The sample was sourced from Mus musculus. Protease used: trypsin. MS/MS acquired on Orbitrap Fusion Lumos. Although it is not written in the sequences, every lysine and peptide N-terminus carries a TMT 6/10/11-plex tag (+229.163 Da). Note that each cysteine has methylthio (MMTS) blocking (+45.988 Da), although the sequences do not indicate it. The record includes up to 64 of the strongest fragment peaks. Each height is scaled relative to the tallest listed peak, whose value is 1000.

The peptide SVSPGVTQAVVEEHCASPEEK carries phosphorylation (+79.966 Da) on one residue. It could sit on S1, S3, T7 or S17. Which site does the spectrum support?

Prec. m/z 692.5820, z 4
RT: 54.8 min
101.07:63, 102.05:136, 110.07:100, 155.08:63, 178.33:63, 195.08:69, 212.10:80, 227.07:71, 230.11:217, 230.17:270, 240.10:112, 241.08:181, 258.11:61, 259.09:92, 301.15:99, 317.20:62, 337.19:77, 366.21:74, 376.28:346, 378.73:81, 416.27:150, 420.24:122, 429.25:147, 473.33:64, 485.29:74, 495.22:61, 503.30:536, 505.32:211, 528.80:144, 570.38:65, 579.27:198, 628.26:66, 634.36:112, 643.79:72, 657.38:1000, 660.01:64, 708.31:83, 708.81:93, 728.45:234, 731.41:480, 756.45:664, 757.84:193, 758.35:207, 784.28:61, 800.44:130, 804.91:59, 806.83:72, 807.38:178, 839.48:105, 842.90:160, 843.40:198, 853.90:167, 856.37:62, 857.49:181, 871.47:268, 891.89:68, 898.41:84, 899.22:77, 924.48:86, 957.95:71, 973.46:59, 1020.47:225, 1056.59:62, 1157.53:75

The modification lies on S17, hence SVSPGVTQAVVEEHCAS[Phospho]PEEK. Fits S17, not T7: y11^2 at 806.83, b7 at 857.49 and y5 at 898.41. A fit to b3 at 503.30, b5 at 657.38 and b6 at 756.45 is obtained with S17 and not with S3. The site that agrees with b3 at 503.30, b5 at 657.38 and b6 at 756.45 is S17 and not S1.

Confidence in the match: 0.99
Annotation:
376.28,y1
505.32,y2
634.36,y3
731.41,y4
366.21,y4^2
898.41,y5
628.26,y8^2
806.83,y11^2
856.37,y12^2
891.89,y13^2
317.20,b1
416.27,b2
503.30,b3
657.38,b5
756.45,b6
857.49,b7
1056.59,b9
800.44,y5-H3PO4
871.47,y6-H3PO4
1020.47,y7-H3PO4
1157.53,y8-H3PO4
579.27,y8-H3PO4^2
643.79,y9-H3PO4^2
708.31,y10-H3PO4^2
757.84,y11-H3PO4^2
807.38,y12-H3PO4^2
842.90,y13-H3PO4^2
485.29,b3-H2O
839.48,b7-H2O
728.45,a6
155.08,PG internal
212.10,TQ-H2O internal
230.11,TQ internal
241.08,EE-H2O internal
259.09,EE internal
301.15,TQA internal
495.22,VEEH internal
101.07,imm Q
102.05,imm E
110.07,imm H
230.17,intact tag
708.81,y10-H3PO4^2+i
758.35,y11-H3PO4^2+i
843.40,y13-H3PO4^2+i